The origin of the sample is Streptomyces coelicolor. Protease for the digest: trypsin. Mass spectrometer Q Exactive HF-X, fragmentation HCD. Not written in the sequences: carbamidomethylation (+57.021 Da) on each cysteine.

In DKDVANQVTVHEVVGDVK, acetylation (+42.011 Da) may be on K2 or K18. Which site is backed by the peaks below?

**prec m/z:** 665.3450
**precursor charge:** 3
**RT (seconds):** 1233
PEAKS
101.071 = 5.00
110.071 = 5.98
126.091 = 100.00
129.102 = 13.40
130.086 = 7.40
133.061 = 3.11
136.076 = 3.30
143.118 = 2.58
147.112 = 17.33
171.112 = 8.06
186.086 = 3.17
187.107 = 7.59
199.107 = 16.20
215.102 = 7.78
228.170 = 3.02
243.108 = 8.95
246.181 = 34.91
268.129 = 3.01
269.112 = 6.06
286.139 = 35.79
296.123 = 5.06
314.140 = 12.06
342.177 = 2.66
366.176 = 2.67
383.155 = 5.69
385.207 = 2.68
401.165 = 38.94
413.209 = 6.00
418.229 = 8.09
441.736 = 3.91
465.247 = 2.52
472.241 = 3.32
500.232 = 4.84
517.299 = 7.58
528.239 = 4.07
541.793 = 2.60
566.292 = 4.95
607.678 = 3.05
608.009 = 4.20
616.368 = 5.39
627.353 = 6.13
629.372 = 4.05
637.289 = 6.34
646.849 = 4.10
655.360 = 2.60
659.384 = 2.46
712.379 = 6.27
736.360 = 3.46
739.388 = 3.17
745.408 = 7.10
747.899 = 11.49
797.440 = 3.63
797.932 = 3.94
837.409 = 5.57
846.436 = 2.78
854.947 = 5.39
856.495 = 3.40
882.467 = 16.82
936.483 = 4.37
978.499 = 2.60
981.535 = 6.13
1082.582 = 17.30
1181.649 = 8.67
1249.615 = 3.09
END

y2 at 246.181, b2 at 286.139 and b3 at 401.165 can be matched with the modification on K2, but not with it on K18. Result: site K2, DK(ac)DVANQVTVHEVVGDVK.

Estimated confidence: confident, 99%
Ion assignments: imm Q 101.071 | imm H 110.071 | imm K(ac)-NH3 126.091 | y1-H2O 129.102 | y1-NH3 130.086 | imm K(ac) 143.118 | y1 147.112 | internal VA 171.112 | internal AN 186.086 | internal DV-CO 187.107 | internal DV 215.102 | y2-H2O 228.170 | internal NQ 243.108 | y2 246.181 | b2-H2O 268.129 | b2-NH3 269.112 | b2 286.139 | internal NQV 342.177 | internal VHE 366.176 | b3-H2O 383.155 | internal K(ac)DV 385.207 | b3 401.165 | y4 418.229 | y8++ 441.736 | internal VHEV 465.247 | a4 472.241 | b4 500.232 | y5 517.299 | y10++ 541.793 | y6 616.368 | y12-NH3++ 646.849 | y12++ 655.360 | y13++ 712.379 | y14-NH3++ 739.388 | y7 745.408 | y14++ 747.899 | y16-NH3++ 846.436 | y16++ 854.947 | y8 882.467 | y9 981.535 | y10 1082.582 | y11 1181.649 | b11 1249.615